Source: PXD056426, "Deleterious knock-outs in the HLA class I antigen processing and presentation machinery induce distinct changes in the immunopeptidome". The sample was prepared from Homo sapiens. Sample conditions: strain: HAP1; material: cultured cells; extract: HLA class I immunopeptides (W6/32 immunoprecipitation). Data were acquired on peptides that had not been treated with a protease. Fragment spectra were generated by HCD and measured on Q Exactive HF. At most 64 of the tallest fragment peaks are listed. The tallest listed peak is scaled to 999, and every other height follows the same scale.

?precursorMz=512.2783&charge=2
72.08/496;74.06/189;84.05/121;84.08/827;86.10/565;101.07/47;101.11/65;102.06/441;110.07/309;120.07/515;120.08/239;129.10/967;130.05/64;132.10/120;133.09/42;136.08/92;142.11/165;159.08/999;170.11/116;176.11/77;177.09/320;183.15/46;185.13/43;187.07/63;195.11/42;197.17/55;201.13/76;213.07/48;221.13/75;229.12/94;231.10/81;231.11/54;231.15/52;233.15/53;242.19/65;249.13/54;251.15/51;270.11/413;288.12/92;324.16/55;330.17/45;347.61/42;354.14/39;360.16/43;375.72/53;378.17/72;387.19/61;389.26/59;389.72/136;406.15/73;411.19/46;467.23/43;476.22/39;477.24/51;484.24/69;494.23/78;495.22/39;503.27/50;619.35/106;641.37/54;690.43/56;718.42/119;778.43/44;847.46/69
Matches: {"KLFTEVEGT": "firm"}
PTMs: none
Precursor error: +13.3 ppm
Matched intensity: 63%
Cleavages seen: 6 of 8
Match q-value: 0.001
Measured neutral mass: 1022.542 Da
Peak annotations:
72.08  immonium V
74.06  immonium T
84.05  immonium E-H2O
84.08  immonium K-NH3
86.10  immonium L/I
101.11  a1+
102.06  y1-H2O+
120.07  y1+
120.08  immonium F
159.08  y2-H2O+
177.09  y2+
187.07  int EG
201.13  int EV-CO
221.13  int FT-CO
229.12  int EV
231.10  int TE
231.11  int FT-H2O
242.19  b2+
249.13  int FT
288.12  y3-H2O+
330.17  int TEV
360.16  int FTE-H2O
378.17  int FTE
387.19  y4-H2O+
389.26  b3+
477.24  int FTEV
503.27  prec-H2O++
619.35  b5+
690.43  a6+
718.42  b6+
847.46  b7+